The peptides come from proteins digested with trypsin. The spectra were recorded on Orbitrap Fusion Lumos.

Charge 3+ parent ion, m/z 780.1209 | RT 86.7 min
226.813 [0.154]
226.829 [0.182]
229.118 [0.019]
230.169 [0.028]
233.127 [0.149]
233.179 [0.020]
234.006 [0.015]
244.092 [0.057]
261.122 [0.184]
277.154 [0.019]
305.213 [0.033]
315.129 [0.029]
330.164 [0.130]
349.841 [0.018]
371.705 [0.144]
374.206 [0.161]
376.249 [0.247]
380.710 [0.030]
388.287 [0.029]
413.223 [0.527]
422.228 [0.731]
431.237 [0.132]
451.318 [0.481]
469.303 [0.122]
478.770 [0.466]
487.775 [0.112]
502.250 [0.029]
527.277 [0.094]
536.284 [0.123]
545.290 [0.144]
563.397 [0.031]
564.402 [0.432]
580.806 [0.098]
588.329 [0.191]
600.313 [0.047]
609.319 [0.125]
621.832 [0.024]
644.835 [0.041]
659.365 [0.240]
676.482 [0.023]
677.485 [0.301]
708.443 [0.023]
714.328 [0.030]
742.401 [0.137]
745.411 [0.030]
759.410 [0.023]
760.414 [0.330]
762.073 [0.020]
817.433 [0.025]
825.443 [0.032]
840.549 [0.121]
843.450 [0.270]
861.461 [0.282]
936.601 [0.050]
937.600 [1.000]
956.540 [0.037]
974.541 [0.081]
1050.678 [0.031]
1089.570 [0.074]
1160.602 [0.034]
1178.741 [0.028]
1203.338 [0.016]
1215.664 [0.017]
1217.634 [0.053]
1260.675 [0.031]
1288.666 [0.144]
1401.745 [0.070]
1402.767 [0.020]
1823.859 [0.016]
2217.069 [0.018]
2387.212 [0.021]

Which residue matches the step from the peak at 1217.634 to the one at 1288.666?
A residue mass of 71.037, that of alanine (A), matches the observed gap of 71.032.

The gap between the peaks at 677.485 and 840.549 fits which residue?
For a gap of 163.064, the match is tyrosine (Y), with residue mass 163.063.

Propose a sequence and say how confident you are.
1. (tmtpro)-APN(deam)ATTIDAGAIPYLLK(tmtpro), probability 0.98

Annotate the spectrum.
- 229.118: ID internal
- 233.127: PY-CO internal
- 244.092: DAG internal
- 261.122: PY internal
- 277.154: YL internal
- 305.213: whole tag
- 315.129: DAGA internal
- 330.164: TID internal
- 374.206: IPY internal
- 376.249: b1
- 451.318: y1
- 469.303: y5^2
- 564.402: y2
- 588.329: b3
- 659.365: b4
- 677.485: y3
- 742.401: b5-H2O
- 760.414: b5
- 840.549: y4
- 843.450: b6-H2O
- 861.461: b6
- 937.600: y5
- 956.540: b7-H2O
- 974.541: b7
- 1050.678: y6
- 1089.570: b8
- 1160.602: b9
- 1178.741: y8
- 1217.634: b10
- 1260.675: a11
- 1288.666: b11
- 1401.745: b12

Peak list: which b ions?
b1, b3, b4, b5, b6, b7, b8, b9, b10, b11 and b12.

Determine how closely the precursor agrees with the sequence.
Compared with the calculated m/z (780.1220), the error amounts to -1.4 ppm.

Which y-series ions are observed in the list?
y1, y2, y3, y4, y5, y6 and y8.